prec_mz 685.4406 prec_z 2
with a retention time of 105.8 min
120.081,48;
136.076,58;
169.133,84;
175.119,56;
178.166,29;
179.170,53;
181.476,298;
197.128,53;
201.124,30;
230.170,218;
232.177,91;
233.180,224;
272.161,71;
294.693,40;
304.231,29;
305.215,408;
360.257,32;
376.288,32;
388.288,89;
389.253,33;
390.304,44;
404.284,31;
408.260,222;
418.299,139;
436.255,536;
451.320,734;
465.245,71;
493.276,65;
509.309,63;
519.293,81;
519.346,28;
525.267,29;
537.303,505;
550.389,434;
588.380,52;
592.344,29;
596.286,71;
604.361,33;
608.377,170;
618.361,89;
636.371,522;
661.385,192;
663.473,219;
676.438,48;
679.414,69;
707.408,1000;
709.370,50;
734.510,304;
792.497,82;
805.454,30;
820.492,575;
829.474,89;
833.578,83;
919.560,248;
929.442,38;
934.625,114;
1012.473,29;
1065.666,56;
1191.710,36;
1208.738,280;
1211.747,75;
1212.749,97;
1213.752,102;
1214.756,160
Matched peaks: y1 = 451.320; y2 = 550.389; y3 = 663.473; y4 = 734.510; y5 = 833.578; y6 = 934.625; b1 = 436.255; b2 = 537.303; b3 = 636.371; b4 = 707.408; b5 = 820.492; b6 = 919.560; b2-18 = 519.293; b3-18 = 618.361; a1 = 408.260; a2 = 509.309; a3 = 608.377; a4 = 679.414; a5 = 792.497; precursor-18^2 = 676.438; int TV = 201.124; int TVA = 272.161; cleaved tag = 305.215
Proposed sequence: (+304.21)-MTVAIVK(+304.21) - near certain
Modified residues: a TMTpro tag on the N-terminus and a TMTpro tag on K7; Elemental formula: C50[13C]14H114N10[15N]4O15S; Error: +0.5 ppm; Share of listed intensity explained: 67%; Bond coverage: 6 of 6; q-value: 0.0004; Measured neutral mass: 1368.867 Da

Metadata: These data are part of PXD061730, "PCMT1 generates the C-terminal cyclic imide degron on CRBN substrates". Species in the dataset: Homo sapiens and Mus musculus. Conditions of this sample: run type: fraction series; material: hippocampus; tmt channels: wild type and Crbn knockout mice (4 each); fraction: 7. Proteolytic enzyme: trypsin. Data were collected with HCD fragmentation on Orbitrap Eclipse.